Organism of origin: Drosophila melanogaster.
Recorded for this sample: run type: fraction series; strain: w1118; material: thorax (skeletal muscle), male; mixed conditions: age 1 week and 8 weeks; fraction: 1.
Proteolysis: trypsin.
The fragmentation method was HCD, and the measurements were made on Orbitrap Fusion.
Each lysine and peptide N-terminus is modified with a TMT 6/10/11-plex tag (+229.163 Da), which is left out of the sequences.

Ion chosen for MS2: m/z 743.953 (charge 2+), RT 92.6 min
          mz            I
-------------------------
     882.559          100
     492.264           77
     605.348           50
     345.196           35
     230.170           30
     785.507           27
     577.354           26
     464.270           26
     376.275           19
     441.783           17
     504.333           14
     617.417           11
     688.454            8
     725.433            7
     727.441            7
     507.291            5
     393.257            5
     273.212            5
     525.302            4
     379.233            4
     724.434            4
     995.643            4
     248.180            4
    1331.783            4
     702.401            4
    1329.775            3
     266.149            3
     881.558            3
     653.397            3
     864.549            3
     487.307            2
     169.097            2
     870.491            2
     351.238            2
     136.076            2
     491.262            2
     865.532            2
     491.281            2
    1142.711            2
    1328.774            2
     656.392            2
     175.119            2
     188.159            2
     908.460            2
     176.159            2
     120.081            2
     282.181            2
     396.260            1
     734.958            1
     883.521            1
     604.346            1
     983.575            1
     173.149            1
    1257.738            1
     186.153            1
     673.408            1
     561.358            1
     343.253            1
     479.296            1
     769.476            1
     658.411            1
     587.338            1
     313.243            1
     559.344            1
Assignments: 376.275 y1 | 504.333 y2 | 617.417 y3 | 688.454 y4 | 785.507 y5 | 393.257 y5²⁺ | 882.559 y6 | 441.783 y6²⁺ | 995.643 y7 | 1142.711 y8 | 345.196 b1 | 492.264 b2 | 605.348 b3 | 702.401 b4 | 870.491 b6 | 983.575 b7 | 487.307 y2-NH3 | 865.532 y6-NH3 | 587.338 b3-H2O | 464.270 a2 | 577.354 a3 | 169.097 int. PA | 266.149 int. PPA | 282.181 int. PAL | 379.233 int. IPPA | 507.291 int. PPALQ | 120.081 imm(F) | 230.170 whole tag
Candidates:
#1 DFIPPALQK: confident, 99%
Chemical formula: C65[13C]8H117N13[15N]2O17
Intensity explained: 85%
Cleavages seen: 8 of 8
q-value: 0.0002
Source protein: Glutamate--cysteine ligase (Gclc, Q9W3K5)
Location: 698-706
Protein's organism: Drosophila melanogaster
Measured neutral mass: 1485.891 Da
Order taken from the database: none